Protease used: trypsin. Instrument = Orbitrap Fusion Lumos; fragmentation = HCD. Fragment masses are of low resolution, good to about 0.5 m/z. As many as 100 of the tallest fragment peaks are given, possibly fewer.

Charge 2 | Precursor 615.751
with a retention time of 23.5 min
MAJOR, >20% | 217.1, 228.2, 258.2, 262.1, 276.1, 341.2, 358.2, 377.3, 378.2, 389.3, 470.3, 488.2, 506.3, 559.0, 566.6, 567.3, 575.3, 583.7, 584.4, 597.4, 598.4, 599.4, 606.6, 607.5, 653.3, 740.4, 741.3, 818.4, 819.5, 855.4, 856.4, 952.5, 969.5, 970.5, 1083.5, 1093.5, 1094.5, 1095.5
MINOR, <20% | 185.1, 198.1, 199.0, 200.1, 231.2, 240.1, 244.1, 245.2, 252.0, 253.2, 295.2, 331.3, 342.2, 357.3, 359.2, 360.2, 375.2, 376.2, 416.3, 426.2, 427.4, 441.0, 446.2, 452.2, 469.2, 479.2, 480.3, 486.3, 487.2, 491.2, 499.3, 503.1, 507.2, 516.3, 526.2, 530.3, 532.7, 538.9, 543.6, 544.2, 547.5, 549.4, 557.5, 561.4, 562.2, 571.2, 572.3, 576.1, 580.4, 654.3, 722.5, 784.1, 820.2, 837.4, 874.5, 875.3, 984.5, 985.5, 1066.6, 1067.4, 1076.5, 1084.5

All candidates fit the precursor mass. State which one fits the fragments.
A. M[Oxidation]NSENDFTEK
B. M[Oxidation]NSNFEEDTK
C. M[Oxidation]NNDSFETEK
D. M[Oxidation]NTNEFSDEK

Option C: M[Oxidation]NNDSFETEK. Match counts for b and y ions: 6 for A, 4 for B, 11 for C and 7 for D.

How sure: 99%
What each peak is: y2 276.1, y3 377.3, y4 506.3, y5 653.3, y6 740.4, y7 855.4, y8 969.5, y9 1083.5, b2 262.1, b3 376.2, b4 491.2, b2-H2O 244.1, b3-H2O 358.2, y7-H2O or b7-NH3 837.4, y4+i 507.2, y5+i 654.3, y6+i 741.3, y7+i 856.4, y8+i 970.5